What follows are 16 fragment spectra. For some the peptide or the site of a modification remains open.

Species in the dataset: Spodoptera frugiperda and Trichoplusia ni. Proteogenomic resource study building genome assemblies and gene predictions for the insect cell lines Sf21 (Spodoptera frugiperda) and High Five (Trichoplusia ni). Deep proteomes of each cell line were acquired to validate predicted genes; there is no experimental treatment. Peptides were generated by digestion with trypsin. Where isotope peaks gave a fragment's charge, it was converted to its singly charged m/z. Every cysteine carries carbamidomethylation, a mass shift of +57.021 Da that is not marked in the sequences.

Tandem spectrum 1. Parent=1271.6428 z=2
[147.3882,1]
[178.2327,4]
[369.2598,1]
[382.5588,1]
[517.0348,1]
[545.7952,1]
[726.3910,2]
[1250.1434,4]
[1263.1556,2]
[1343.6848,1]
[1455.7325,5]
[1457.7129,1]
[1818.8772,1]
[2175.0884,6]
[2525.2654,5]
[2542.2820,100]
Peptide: VLRPPGGGHTDIFGGEPEPQQTPR [60%]
Peak assignments:
[147.3882,1] <unassigned>
[178.2327,4] <unassigned>
[369.2598,1] <b3>
[382.5588,1] <unassigned>
[517.0348,1] <unassigned>
[545.7952,1] <unassigned>
[726.3910,2] <y6>
[1250.1434,4] <unassigned>
[1263.1556,2] <unassigned>
[1343.6848,1] <unassigned>
[1455.7325,5] <y13>
[1457.7129,1] <unassigned>
[1818.8772,1] <unassigned>
[2175.0884,6] <unassigned>
[2525.2654,5] <unassigned>
[2542.2820,100] <prec>

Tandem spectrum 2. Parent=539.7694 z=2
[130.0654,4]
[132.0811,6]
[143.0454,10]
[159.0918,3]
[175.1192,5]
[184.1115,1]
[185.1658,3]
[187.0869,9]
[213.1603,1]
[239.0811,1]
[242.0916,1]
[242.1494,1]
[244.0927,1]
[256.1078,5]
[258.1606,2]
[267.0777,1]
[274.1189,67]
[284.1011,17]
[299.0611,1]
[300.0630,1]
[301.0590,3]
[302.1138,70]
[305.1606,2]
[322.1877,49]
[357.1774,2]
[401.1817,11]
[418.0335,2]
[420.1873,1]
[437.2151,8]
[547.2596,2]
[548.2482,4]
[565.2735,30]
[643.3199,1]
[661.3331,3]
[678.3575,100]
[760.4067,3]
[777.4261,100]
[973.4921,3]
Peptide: DWVLQDFR [99%]
Matched intensity: 90%
Peak assignments:
[130.0654,4] <unassigned>
[132.0811,6] <unassigned>
[143.0454,10] <unassigned>
[159.0918,3] <imm. W>
[175.1192,5] <y1>
[184.1115,1] <unassigned>
[185.1658,3] <internal-VL-CO>
[187.0869,9] <unassigned>
[213.1603,1] <internal-VL>
[239.0811,1] <unassigned>
[242.0916,1] <unassigned>
[242.1494,1] <internal-LQ>
[244.0927,1] <internal-QD>
[256.1078,5] <unassigned>
[258.1606,2] <unassigned>
[267.0777,1] <unassigned>
[274.1189,67] <a2>
[284.1011,17] <b2-H2O>
[299.0611,1] <unassigned>
[300.0630,1] <unassigned>
[301.0590,3] <unassigned>
[302.1138,70] <b2>
[305.1606,2] <y2-NH3>
[322.1877,49] <y2>
[357.1774,2] <internal-LQD>
[401.1817,11] <b3>
[418.0335,2] <unassigned>
[420.1873,1] <y3-NH3>
[437.2151,8] <y3>
[547.2596,2] <y4-H2O>
[548.2482,4] <y4-NH3>
[565.2735,30] <y4>
[643.3199,1] <unassigned>
[661.3331,3] <y5-NH3>
[678.3575,100] <y5>
[760.4067,3] <y6-NH3>
[777.4261,100] <y6>
[973.4921,3] <unassigned>

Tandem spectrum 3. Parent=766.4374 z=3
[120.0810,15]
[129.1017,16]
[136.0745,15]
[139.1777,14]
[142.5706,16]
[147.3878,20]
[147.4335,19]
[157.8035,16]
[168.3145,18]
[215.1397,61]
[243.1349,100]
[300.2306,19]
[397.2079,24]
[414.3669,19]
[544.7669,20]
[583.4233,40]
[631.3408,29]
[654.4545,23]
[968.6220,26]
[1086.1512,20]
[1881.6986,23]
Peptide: LELATSPTVTTNTTNVAPLLLK [60%]
Peak assignments:
[120.0810,15] <unassigned>
[129.1017,16] <y1-H2O>
[136.0745,15] <unassigned>
[139.1777,14] <unassigned>
[142.5706,16] <unassigned>
[147.3878,20] <unassigned>
[147.4335,19] <unassigned>
[157.8035,16] <unassigned>
[168.3145,18] <unassigned>
[215.1397,61] <a2>
[243.1349,100] <b2>
[300.2306,19] <unassigned>
[397.2079,24] <unassigned>
[414.3669,19] <unassigned>
[544.7669,20] <unassigned>
[583.4233,40] <y5>
[631.3408,29] <unassigned>
[654.4545,23] <y6>
[968.6220,26] <y9>
[1086.1512,20] <unassigned>
[1881.6986,23] <unassigned>

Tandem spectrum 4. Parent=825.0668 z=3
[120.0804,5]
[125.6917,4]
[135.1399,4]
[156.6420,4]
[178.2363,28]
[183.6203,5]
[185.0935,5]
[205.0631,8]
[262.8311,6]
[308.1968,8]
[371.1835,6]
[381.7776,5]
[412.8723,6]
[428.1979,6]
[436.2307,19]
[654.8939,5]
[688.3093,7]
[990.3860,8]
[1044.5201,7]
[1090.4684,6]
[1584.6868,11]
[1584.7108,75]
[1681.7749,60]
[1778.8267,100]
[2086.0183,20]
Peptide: GGSVSPPLPPPPMDDELVHDGFGR [90%]
Matched intensity: 71%
Organism: Trichoplusia ni
Peak assignments:
[120.0804,5] <imm. F>
[125.6917,4] <unassigned>
[135.1399,4] <unassigned>
[156.6420,4] <unassigned>
[178.2363,28] <unassigned>
[183.6203,5] <unassigned>
[185.0935,5] <internal-SP>
[205.0631,8] <unassigned>
[262.8311,6] <unassigned>
[308.1968,8] <internal-PPL>
[371.1835,6] <unassigned>
[381.7776,5] <unassigned>
[412.8723,6] <unassigned>
[428.1979,6] <unassigned>
[436.2307,19] <y4>
[654.8939,5] <unassigned>
[688.3093,7] <y6>
[990.3860,8] <unassigned>
[1044.5201,7] <unassigned>
[1090.4684,6] <unassigned>
[1584.6868,11] <unassigned>
[1584.7108,75] <y14>
[1681.7749,60] <y15>
[1778.8267,100] <y16>
[2086.0183,20] <y19>

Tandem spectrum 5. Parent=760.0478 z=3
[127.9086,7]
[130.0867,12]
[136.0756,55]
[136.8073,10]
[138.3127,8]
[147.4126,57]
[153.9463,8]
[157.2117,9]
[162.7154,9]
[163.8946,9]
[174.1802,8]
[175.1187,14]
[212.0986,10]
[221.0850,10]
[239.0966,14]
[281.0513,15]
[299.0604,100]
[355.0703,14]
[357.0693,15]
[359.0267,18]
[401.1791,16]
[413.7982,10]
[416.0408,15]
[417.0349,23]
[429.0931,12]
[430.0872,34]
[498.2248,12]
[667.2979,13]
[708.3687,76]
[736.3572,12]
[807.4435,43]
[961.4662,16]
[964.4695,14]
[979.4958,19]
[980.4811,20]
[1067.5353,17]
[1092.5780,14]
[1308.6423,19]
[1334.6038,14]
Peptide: ERDPPIVYTDIDGVREFEK [90%]
Matched intensity: 37%
Organism: Trichoplusia ni
Peak assignments:
[127.9086,7] <unassigned>
[130.0867,12] <y1-NH3>
[136.0756,55] <imm. Y>
[136.8073,10] <unassigned>
[138.3127,8] <unassigned>
[147.4126,57] <unassigned>
[153.9463,8] <unassigned>
[157.2117,9] <unassigned>
[162.7154,9] <unassigned>
[163.8946,9] <unassigned>
[174.1802,8] <unassigned>
[175.1187,14] <unassigned>
[212.0986,10] <unassigned>
[221.0850,10] <unassigned>
[239.0966,14] <unassigned>
[281.0513,15] <unassigned>
[299.0604,100] <unassigned>
[355.0703,14] <unassigned>
[357.0693,15] <unassigned>
[359.0267,18] <unassigned>
[401.1791,16] <b3>
[413.7982,10] <unassigned>
[416.0408,15] <unassigned>
[417.0349,23] <unassigned>
[429.0931,12] <unassigned>
[430.0872,34] <unassigned>
[498.2248,12] <b4>
[667.2979,13] <unassigned>
[708.3687,76] <b6>
[736.3572,12] <b13^2>
[807.4435,43] <b7>
[961.4662,16] <y8-H2O>
[964.4695,14] <unassigned>
[979.4958,19] <y8>
[980.4811,20] <unassigned>
[1067.5353,17] <unassigned>
[1092.5780,14] <y9>
[1308.6423,19] <y11>
[1334.6038,14] <unassigned>

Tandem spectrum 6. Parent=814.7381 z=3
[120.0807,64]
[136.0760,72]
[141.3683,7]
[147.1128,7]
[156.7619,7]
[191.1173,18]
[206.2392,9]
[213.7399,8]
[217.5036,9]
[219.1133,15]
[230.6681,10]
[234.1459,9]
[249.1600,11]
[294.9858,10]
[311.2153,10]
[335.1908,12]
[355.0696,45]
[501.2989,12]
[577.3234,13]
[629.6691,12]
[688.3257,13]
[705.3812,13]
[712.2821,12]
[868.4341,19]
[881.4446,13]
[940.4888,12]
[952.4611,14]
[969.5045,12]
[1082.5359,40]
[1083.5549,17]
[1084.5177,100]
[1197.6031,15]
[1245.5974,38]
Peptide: FAGFQHPPSLYLSEYQELTSK [99%]
Matched intensity: 66%
Peak assignments:
[120.0807,64] <imm. F>
[136.0760,72] <imm. Y>
[141.3683,7] <unassigned>
[147.1128,7] <y1>
[156.7619,7] <unassigned>
[191.1173,18] <a2>
[206.2392,9] <unassigned>
[213.7399,8] <unassigned>
[217.5036,9] <unassigned>
[219.1133,15] <b2>
[230.6681,10] <unassigned>
[234.1459,9] <y2>
[249.1600,11] <unassigned>
[294.9858,10] <unassigned>
[311.2153,10] <unassigned>
[335.1908,12] <y3>
[355.0696,45] <unassigned>
[501.2989,12] <unassigned>
[577.3234,13] <y5>
[629.6691,12] <unassigned>
[688.3257,13] <b6>
[705.3812,13] <y6>
[712.2821,12] <unassigned>
[868.4341,19] <y7>
[881.4446,13] <unassigned>
[940.4888,12] <unassigned>
[952.4611,14] <unassigned>
[969.5045,12] <unassigned>
[1082.5359,40] <b10>
[1083.5549,17] <unassigned>
[1084.5177,100] <y9>
[1197.6031,15] <y10>
[1245.5974,38] <b11>

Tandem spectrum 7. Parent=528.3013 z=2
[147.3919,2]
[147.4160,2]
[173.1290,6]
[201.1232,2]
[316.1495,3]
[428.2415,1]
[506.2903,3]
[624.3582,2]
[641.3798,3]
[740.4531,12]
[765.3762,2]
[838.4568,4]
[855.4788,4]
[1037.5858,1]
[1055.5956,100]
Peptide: TVDVAAARPR [90%]
Matched intensity: 94%
Organism: Trichoplusia ni
Peak assignments:
[147.3919,2] <unassigned>
[147.4160,2] <unassigned>
[173.1290,6] <a2>
[201.1232,2] <b2>
[316.1495,3] <b3>
[428.2415,1] <y8^2>
[506.2903,3] <unassigned>
[624.3582,2] <y6-NH3>
[641.3798,3] <y6>
[740.4531,12] <y7>
[765.3762,2] <unassigned>
[838.4568,4] <y8-NH3>
[855.4788,4] <y8>
[1037.5858,1] <unassigned>
[1055.5956,100] <prec>

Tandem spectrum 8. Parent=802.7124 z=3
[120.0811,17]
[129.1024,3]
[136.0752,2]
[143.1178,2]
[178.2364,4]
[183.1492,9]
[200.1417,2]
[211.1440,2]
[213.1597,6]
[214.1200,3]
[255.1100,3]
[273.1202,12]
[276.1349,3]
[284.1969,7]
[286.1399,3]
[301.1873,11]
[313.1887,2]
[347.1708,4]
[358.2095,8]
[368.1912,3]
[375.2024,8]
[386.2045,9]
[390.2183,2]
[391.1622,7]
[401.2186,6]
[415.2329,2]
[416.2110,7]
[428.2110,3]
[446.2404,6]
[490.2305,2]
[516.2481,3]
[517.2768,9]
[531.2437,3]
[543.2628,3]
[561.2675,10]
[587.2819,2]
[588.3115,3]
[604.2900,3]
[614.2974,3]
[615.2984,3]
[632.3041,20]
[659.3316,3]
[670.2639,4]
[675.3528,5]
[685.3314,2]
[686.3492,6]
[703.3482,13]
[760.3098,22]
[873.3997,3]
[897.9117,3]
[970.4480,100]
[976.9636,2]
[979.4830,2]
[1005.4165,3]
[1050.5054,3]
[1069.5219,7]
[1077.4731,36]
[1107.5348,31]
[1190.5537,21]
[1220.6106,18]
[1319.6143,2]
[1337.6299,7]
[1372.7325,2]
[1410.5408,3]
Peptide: KDTNSLSSEDIFVPINDDDGPK [90%]
Matched intensity: 49%
Organism: Trichoplusia ni
Peak assignments:
[120.0811,17] <imm. F>
[129.1024,3] <y1-H2O>
[136.0752,2] <unassigned>
[143.1178,2] <unassigned>
[178.2364,4] <unassigned>
[183.1492,9] <internal-PI-CO>
[200.1417,2] <unassigned>
[211.1440,2] <internal-PI>
[213.1597,6] <unassigned>
[214.1200,3] <unassigned>
[255.1100,3] <unassigned>
[273.1202,12] <unassigned>
[276.1349,3] <unassigned>
[284.1969,7] <unassigned>
[286.1399,3] <unassigned>
[301.1873,11] <y3>
[313.1887,2] <unassigned>
[347.1708,4] <unassigned>
[358.2095,8] <unassigned>
[368.1912,3] <unassigned>
[375.2024,8] <unassigned>
[386.2045,9] <unassigned>
[390.2183,2] <unassigned>
[391.1622,7] <unassigned>
[401.2186,6] <unassigned>
[415.2329,2] <unassigned>
[416.2110,7] <y4>
[428.2110,3] <unassigned>
[446.2404,6] <unassigned>
[490.2305,2] <unassigned>
[516.2481,3] <unassigned>
[517.2768,9] <unassigned>
[531.2437,3] <y5>
[543.2628,3] <unassigned>
[561.2675,10] <unassigned>
[587.2819,2] <unassigned>
[588.3115,3] <unassigned>
[604.2900,3] <unassigned>
[614.2974,3] <unassigned>
[615.2984,3] <unassigned>
[632.3041,20] <unassigned>
[659.3316,3] <b6>
[670.2639,4] <internal-PINDDD>
[675.3528,5] <unassigned>
[685.3314,2] <unassigned>
[686.3492,6] <unassigned>
[703.3482,13] <unassigned>
[760.3098,22] <y7>
[873.3997,3] <y8>
[897.9117,3] <unassigned>
[970.4480,100] <y9>
[976.9636,2] <unassigned>
[979.4830,2] <unassigned>
[1005.4165,3] <unassigned>
[1050.5054,3] <unassigned>
[1069.5219,7] <y10>
[1077.4731,36] <b10>
[1107.5348,31] <unassigned>
[1190.5537,21] <b11>
[1220.6106,18] <unassigned>
[1319.6143,2] <b12-H2O>
[1337.6299,7] <b12>
[1372.7325,2] <unassigned>
[1410.5408,3] <unassigned>

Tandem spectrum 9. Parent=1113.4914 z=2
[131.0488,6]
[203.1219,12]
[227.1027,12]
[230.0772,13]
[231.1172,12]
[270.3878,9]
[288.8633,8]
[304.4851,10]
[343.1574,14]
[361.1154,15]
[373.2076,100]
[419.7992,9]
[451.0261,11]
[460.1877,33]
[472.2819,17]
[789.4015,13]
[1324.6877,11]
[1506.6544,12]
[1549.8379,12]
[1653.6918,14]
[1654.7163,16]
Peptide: VMNDIFEDENTESTEVPEK [90%]
Matched intensity: 66%
Organism: Trichoplusia ni
Peak assignments:
[131.0488,6] <unassigned>
[203.1219,12] <a2>
[227.1027,12] <internal-PE>
[230.0772,13] <internal-ND>
[231.1172,12] <b2>
[270.3878,9] <unassigned>
[288.8633,8] <unassigned>
[304.4851,10] <unassigned>
[343.1574,14] <unassigned>
[361.1154,15] <unassigned>
[373.2076,100] <y3>
[419.7992,9] <unassigned>
[451.0261,11] <unassigned>
[460.1877,33] <b4>
[472.2819,17] <y4>
[789.4015,13] <y7>
[1324.6877,11] <unassigned>
[1506.6544,12] <y13>
[1549.8379,12] <unassigned>
[1653.6918,14] <y14>
[1654.7163,16] <unassigned>

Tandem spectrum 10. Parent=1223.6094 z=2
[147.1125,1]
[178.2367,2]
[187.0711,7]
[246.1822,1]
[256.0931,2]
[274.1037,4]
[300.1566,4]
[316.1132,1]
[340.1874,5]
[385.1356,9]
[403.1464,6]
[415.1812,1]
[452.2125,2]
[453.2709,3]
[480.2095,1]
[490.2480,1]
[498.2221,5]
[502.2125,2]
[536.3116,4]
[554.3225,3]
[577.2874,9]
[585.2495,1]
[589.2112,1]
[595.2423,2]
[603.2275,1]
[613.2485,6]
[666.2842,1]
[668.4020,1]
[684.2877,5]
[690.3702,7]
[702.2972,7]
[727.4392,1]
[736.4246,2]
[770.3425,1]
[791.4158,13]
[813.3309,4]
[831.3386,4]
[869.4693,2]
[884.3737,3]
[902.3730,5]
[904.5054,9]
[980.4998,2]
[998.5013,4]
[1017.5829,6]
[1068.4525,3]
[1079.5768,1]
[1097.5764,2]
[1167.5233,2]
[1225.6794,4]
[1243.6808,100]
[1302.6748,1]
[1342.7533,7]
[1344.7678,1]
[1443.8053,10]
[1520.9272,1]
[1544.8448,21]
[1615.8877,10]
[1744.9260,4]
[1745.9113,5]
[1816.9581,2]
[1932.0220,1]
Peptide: ESGELDAEATTVPELLTLSDEVK [99%]
Matched intensity: 85%
Organism: Trichoplusia ni
Peak assignments:
[147.1125,1] <y1>
[178.2367,2] <unassigned>
[187.0711,7] <internal-GE>
[246.1822,1] <y2>
[256.0931,2] <b3-H2O>
[274.1037,4] <b3>
[300.1566,4] <internal-GEL>
[316.1132,1] <internal-DAE>
[340.1874,5] <internal-PEL>
[385.1356,9] <b4-H2O>
[403.1464,6] <b4>
[415.1812,1] <internal-GELD>
[452.2125,2] <unassigned>
[453.2709,3] <internal-PELL>
[480.2095,1] <unassigned>
[490.2480,1] <y4>
[498.2221,5] <b5-H2O>
[502.2125,2] <unassigned>
[536.3116,4] <unassigned>
[554.3225,3] <internal-PELLT>
[577.2874,9] <y5>
[585.2495,1] <unassigned>
[589.2112,1] <unassigned>
[595.2423,2] <unassigned>
[603.2275,1] <unassigned>
[613.2485,6] <b6-H2O>
[666.2842,1] <unassigned>
[668.4020,1] <unassigned>
[684.2877,5] <b7-H2O>
[690.3702,7] <y6>
[702.2972,7] <b7>
[727.4392,1] <unassigned>
[736.4246,2] <unassigned>
[770.3425,1] <unassigned>
[791.4158,13] <y7>
[813.3309,4] <b8-H2O>
[831.3386,4] <b8>
[869.4693,2] <unassigned>
[884.3737,3] <b9-H2O>
[902.3730,5] <b9>
[904.5054,9] <y8>
[980.4998,2] <unassigned>
[998.5013,4] <unassigned>
[1017.5829,6] <y9>
[1068.4525,3] <unassigned>
[1079.5768,1] <unassigned>
[1097.5764,2] <unassigned>
[1167.5233,2] <unassigned>
[1225.6794,4] <y11-H2O>
[1243.6808,100] <y11>
[1302.6748,1] <unassigned>
[1342.7533,7] <y12>
[1344.7678,1] <unassigned>
[1443.8053,10] <y13>
[1520.9272,1] <unassigned>
[1544.8448,21] <y14>
[1615.8877,10] <y15>
[1744.9260,4] <y16>
[1745.9113,5] <unassigned>
[1816.9581,2] <unassigned>
[1932.0220,1] <unassigned>

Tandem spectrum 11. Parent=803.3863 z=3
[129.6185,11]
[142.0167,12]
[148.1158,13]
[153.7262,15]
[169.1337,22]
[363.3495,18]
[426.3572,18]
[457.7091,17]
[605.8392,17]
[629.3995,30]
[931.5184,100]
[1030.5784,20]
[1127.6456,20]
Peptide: GSSPGGQHNEGDGTPVSGSAPLGSKK [60%]
Peak assignments:
[129.6185,11] <unassigned>
[142.0167,12] <unassigned>
[148.1158,13] <unassigned>
[153.7262,15] <unassigned>
[169.1337,22] <unassigned>
[363.3495,18] <unassigned>
[426.3572,18] <unassigned>
[457.7091,17] <unassigned>
[605.8392,17] <y13-H2O^2>
[629.3995,30] <y6>
[931.5184,100] <y10>
[1030.5784,20] <y11>
[1127.6456,20] <y12>

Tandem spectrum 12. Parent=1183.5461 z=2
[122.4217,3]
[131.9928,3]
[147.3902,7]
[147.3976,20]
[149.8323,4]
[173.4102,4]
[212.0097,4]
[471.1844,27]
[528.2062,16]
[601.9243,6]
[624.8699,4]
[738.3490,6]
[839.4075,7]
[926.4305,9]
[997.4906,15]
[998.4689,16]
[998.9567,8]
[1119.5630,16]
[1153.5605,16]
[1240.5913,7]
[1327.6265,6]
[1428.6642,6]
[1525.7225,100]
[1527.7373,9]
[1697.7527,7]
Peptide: LEAGPGGSGDPTSSGVASTSGFQSGR [90%]
Matched intensity: 64%
Organism: Trichoplusia ni
Peak assignments:
[122.4217,3] <unassigned>
[131.9928,3] <unassigned>
[147.3902,7] <unassigned>
[147.3976,20] <unassigned>
[149.8323,4] <unassigned>
[173.4102,4] <unassigned>
[212.0097,4] <unassigned>
[471.1844,27] <internal-PGGSGD>
[528.2062,16] <unassigned>
[601.9243,6] <unassigned>
[624.8699,4] <unassigned>
[738.3490,6] <y7>
[839.4075,7] <y8>
[926.4305,9] <y9>
[997.4906,15] <unassigned>
[998.4689,16] <y22^2>
[998.9567,8] <unassigned>
[1119.5630,16] <unassigned>
[1153.5605,16] <y12>
[1240.5913,7] <y13>
[1327.6265,6] <y14>
[1428.6642,6] <y15>
[1525.7225,100] <y16>
[1527.7373,9] <unassigned>
[1697.7527,7] <y18>

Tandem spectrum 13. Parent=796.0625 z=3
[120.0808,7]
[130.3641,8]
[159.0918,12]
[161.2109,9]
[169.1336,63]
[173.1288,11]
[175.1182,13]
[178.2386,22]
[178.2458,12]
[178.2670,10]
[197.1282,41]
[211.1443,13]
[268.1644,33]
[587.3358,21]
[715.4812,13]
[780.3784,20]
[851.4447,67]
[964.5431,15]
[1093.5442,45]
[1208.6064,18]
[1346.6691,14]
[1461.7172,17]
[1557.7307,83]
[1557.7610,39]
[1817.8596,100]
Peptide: VTPVATPYPDHDEIYTPMLAR [90%]
Matched intensity: 72%
Organism: Trichoplusia ni
Peak assignments:
[120.0808,7] <unassigned>
[130.3641,8] <unassigned>
[159.0918,12] <unassigned>
[161.2109,9] <unassigned>
[169.1336,63] <internal-PV-CO>
[173.1288,11] <a2>
[175.1182,13] <y1>
[178.2386,22] <unassigned>
[178.2458,12] <unassigned>
[178.2670,10] <unassigned>
[197.1282,41] <internal-PV>
[211.1443,13] <unassigned>
[268.1644,33] <internal-PVA>
[587.3358,21] <y5>
[715.4812,13] <unassigned>
[780.3784,20] <unassigned>
[851.4447,67] <y7>
[964.5431,15] <y8>
[1093.5442,45] <y19^2>
[1208.6064,18] <y10>
[1346.6691,14] <unassigned>
[1461.7172,17] <unassigned>
[1557.7307,83] <y13>
[1557.7610,39] <unassigned>
[1817.8596,100] <y15>

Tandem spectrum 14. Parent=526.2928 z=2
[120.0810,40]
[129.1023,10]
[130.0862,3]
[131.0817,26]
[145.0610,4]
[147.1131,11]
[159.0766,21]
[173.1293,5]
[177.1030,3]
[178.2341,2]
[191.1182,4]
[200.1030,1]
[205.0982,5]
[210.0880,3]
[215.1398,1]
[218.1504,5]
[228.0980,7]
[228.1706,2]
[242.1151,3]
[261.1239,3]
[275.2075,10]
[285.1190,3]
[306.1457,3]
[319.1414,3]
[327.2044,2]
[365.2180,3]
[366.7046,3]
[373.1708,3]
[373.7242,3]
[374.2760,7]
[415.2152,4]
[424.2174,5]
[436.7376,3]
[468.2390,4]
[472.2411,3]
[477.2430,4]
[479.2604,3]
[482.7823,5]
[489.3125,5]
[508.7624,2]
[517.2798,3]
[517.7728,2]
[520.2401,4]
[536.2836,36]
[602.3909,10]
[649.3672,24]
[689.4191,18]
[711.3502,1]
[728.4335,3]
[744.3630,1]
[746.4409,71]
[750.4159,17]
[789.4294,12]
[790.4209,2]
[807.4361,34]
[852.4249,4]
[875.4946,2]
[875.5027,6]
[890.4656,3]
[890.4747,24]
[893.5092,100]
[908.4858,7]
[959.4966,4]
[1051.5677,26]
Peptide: SAFGSLDVKK [99%]
Matched intensity: 55%
Organism: Trichoplusia ni
Peak assignments:
[120.0810,40] <imm. F>
[129.1023,10] <y1-H2O>
[130.0862,3] <y1-NH3>
[131.0817,26] <a2>
[145.0610,4] <internal-GS>
[147.1131,11] <y1>
[159.0766,21] <b2>
[173.1293,5] <unassigned>
[177.1030,3] <internal-FG-CO>
[178.2341,2] <unassigned>
[191.1182,4] <unassigned>
[200.1030,1] <unassigned>
[205.0982,5] <internal-FG>
[210.0880,3] <unassigned>
[215.1398,1] <unassigned>
[218.1504,5] <unassigned>
[228.0980,7] <unassigned>
[228.1706,2] <internal-VK>
[242.1151,3] <unassigned>
[261.1239,3] <unassigned>
[275.2075,10] <y2>
[285.1190,3] <unassigned>
[306.1457,3] <b3>
[319.1414,3] <unassigned>
[327.2044,2] <unassigned>
[365.2180,3] <unassigned>
[366.7046,3] <unassigned>
[373.1708,3] <internal-GSLD>
[373.7242,3] <y7^2>
[374.2760,7] <y3>
[415.2152,4] <unassigned>
[424.2174,5] <unassigned>
[436.7376,3] <unassigned>
[468.2390,4] <unassigned>
[472.2411,3] <unassigned>
[477.2430,4] <unassigned>
[479.2604,3] <unassigned>
[482.7823,5] <y9^2>
[489.3125,5] <unassigned>
[508.7624,2] <unassigned>
[517.2798,3] <unassigned>
[517.7728,2] <unassigned>
[520.2401,4] <unassigned>
[536.2836,36] <unassigned>
[602.3909,10] <y5>
[649.3672,24] <unassigned>
[689.4191,18] <y6>
[711.3502,1] <unassigned>
[728.4335,3] <y7-H2O>
[744.3630,1] <unassigned>
[746.4409,71] <y7>
[750.4159,17] <unassigned>
[789.4294,12] <unassigned>
[790.4209,2] <unassigned>
[807.4361,34] <unassigned>
[852.4249,4] <unassigned>
[875.4946,2] <y8-H2O>
[875.5027,6] <unassigned>
[890.4656,3] <unassigned>
[890.4747,24] <unassigned>
[893.5092,100] <y8>
[908.4858,7] <unassigned>
[959.4966,4] <unassigned>
[1051.5677,26] <unassigned>

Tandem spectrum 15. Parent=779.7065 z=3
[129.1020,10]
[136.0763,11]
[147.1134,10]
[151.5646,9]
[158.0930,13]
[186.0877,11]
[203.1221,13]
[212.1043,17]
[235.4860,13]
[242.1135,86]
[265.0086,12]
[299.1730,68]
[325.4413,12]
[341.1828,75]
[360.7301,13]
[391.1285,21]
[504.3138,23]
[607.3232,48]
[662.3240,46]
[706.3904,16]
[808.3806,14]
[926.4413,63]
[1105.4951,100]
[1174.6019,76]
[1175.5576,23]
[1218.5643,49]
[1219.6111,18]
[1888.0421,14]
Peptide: NALMVLNEMM[Oxidation]PNEQVANQFK [35%]; or NALMVLNEM[Oxidation]MPNEQVANQFK [35%]; or NALM[Oxidation]VLNEMMPNEQVANQFK [20%]
Positional isomers that this scan does not fully resolve.
Organism: Trichoplusia ni
Peak assignments (top candidate):
[129.1020,10] <y1-H2O>
[136.0763,11] <unassigned>
[147.1134,10] <y1>
[151.5646,9] <unassigned>
[158.0930,13] <a2>
[186.0877,11] <b2>
[203.1221,13] <unassigned>
[212.1043,17] <unassigned>
[235.4860,13] <unassigned>
[242.1135,86] <unassigned>
[265.0086,12] <unassigned>
[299.1730,68] <b3>
[325.4413,12] <unassigned>
[341.1828,75] <unassigned>
[360.7301,13] <unassigned>
[391.1285,21] <unassigned>
[504.3138,23] <unassigned>
[607.3232,48] <y5>
[662.3240,46] <unassigned>
[706.3904,16] <y6>
[808.3806,14] <unassigned>
[926.4413,63] <unassigned>
[1105.4951,100] <unassigned>
[1174.6019,76] <unassigned>
[1175.5576,23] <unassigned>
[1218.5643,49] <unassigned>
[1219.6111,18] <unassigned>
[1888.0421,14] <unassigned>

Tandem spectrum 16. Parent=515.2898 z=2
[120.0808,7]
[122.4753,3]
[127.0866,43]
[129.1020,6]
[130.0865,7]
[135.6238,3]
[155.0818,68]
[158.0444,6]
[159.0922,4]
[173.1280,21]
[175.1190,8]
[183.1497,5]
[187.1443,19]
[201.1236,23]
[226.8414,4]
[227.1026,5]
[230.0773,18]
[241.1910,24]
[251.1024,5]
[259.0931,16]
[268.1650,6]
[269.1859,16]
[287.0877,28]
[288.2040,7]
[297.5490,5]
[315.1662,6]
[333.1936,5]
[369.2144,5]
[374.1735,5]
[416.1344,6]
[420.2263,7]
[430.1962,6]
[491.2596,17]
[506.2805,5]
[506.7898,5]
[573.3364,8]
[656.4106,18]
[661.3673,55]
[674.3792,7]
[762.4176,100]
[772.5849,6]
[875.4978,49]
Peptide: GPLTGIASWK [99%]
Matched intensity: 56%
Organism: Trichoplusia ni
Peak assignments:
[120.0808,7] <unassigned>
[122.4753,3] <unassigned>
[127.0866,43] <a2>
[129.1020,6] <y1-H2O>
[130.0865,7] <y1-NH3>
[135.6238,3] <unassigned>
[155.0818,68] <b2>
[158.0444,6] <unassigned>
[159.0922,4] <imm. W>
[173.1280,21] <unassigned>
[175.1190,8] <unassigned>
[183.1497,5] <unassigned>
[187.1443,19] <unassigned>
[201.1236,23] <unassigned>
[226.8414,4] <unassigned>
[227.1026,5] <unassigned>
[230.0773,18] <unassigned>
[241.1910,24] <unassigned>
[251.1024,5] <unassigned>
[259.0931,16] <unassigned>
[268.1650,6] <b3>
[269.1859,16] <unassigned>
[287.0877,28] <unassigned>
[288.2040,7] <unassigned>
[297.5490,5] <unassigned>
[315.1662,6] <unassigned>
[333.1936,5] <y2>
[369.2144,5] <b4>
[374.1735,5] <unassigned>
[416.1344,6] <unassigned>
[420.2263,7] <y3>
[430.1962,6] <unassigned>
[491.2596,17] <y4>
[506.2805,5] <prec-H2O^2>
[506.7898,5] <unassigned>
[573.3364,8] <unassigned>
[656.4106,18] <unassigned>
[661.3673,55] <y6>
[674.3792,7] <unassigned>
[762.4176,100] <y7>
[772.5849,6] <unassigned>
[875.4978,49] <y8>